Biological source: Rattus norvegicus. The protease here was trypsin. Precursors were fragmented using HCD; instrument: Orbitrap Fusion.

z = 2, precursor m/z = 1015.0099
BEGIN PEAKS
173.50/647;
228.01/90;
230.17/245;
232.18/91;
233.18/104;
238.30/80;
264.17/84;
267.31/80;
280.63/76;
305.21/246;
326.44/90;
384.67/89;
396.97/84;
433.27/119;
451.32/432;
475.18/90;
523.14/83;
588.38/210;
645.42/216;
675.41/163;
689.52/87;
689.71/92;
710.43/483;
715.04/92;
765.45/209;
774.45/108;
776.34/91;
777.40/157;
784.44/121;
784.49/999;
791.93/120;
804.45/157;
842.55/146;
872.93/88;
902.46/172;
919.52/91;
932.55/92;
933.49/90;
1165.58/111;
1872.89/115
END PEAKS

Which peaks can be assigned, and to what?
y1 (451.32); y2 (588.38); y3 (675.41); y4 (804.45); y5 (933.49); y7 (1165.58); b1 (433.27); b4 (777.40); intact tag (305.21)

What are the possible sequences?
#1 (tmtpro)-QTQDSMTEESHK(tmtpro) (confidence 99%)